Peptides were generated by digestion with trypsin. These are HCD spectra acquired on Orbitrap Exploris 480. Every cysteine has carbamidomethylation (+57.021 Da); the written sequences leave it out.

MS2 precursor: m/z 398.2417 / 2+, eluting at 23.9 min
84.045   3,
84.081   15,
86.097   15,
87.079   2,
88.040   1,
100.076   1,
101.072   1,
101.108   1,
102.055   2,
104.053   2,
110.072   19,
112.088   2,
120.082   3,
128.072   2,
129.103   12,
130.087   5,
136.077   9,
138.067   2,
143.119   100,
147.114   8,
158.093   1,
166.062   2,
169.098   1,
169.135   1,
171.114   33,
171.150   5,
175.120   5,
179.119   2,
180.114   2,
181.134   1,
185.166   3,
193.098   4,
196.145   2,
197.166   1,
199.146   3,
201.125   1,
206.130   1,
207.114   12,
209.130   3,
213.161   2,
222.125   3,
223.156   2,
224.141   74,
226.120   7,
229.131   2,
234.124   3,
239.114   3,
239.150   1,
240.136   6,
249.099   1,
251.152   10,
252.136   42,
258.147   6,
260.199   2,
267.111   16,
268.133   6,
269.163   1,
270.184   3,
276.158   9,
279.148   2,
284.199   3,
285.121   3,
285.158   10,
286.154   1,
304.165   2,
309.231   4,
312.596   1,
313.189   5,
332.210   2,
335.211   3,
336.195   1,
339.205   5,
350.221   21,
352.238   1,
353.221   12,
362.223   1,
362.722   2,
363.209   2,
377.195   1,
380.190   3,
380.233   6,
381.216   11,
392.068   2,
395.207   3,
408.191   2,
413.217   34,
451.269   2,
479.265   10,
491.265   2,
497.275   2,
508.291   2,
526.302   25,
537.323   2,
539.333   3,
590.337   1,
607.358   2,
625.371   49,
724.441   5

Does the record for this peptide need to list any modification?
No.

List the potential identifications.
AVVLHEK
Reliability: 99%

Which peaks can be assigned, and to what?
y1 = 147.11, y2 = 276.16, y3 = 413.22, y4 = 526.30, y5 = 625.37, y5++ = 313.19, y6 = 724.44, y6++ = 362.72, b2 = 171.11, b3 = 270.18, y1-H2O = 129.10, y1-NH3 = 130.09, y2-H2O = 258.15, y3-H2O = 395.21, y4-H2O = 508.29, y5-H2O = 607.36, a2 = 143.12, internal VV-CO = 171.15, internal VL-CO = 185.17, internal VV = 199.15, internal VL = 213.16, internal LH-CO = 223.16, internal HE-CO = 239.11, internal HE-H2O = 249.10, internal LH = 251.15, internal HE = 267.11, internal VLH = 350.22, internal VLHE = 479.27, imm(E-H2O) = 84.05, imm(K-NH3) = 84.08, imm(L/I) = 86.10, imm(K) = 101.11, imm(E) = 102.06, imm(H) = 110.07

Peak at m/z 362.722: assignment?
m/z 362.722, ion y6++, the last 6 residues (VVLHEK), charge 2+.